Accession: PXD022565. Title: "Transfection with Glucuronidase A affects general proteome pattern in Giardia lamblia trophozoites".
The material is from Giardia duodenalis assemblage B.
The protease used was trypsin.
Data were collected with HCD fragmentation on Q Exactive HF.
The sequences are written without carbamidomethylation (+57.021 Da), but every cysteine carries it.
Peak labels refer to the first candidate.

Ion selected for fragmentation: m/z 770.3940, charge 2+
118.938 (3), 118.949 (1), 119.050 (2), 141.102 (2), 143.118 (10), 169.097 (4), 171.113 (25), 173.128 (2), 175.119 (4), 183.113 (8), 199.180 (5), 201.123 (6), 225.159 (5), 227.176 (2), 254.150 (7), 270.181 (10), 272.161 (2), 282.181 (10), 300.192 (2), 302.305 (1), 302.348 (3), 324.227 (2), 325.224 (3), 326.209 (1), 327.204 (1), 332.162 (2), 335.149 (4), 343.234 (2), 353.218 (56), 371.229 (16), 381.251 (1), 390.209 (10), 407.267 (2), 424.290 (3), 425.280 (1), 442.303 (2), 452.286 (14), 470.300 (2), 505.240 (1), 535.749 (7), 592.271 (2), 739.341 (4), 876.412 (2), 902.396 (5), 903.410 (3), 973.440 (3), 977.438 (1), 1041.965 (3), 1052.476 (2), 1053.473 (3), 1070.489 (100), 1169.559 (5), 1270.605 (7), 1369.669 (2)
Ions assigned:
175.119  y1
390.209  y3
505.240  y4
592.271  y5
739.341  y6
902.396  y7
973.440  y8
1070.489  y9
535.749  y9(2+)
1169.559  y10
1270.605  y11
1369.669  y12
171.113  b2
270.181  b3
371.229  b4
470.300  b5
1052.476  y9-H2O
353.218  b4-H2O
452.286  b5-H2O
143.118  a2
343.234  a4
442.303  a5
141.102  int PA-CO
169.097  int PA
173.128  int VT-CO
183.113  int VT-H2O
201.123  int VT
282.181  int VVT-H2O
300.192  int VVT
332.162  int PAY
Top hit: AVVTVPAYFSDSQR
Estimated probability: 99%
Molecular formula: C69H106N18O22 | Calculated mass: 1538.7729 Da | Explained intensity: 83% | Bonds covered: 11 of 13 | Neutral mass: 1538.773 Da | Order taken from the database: A1-V2, S12-Q13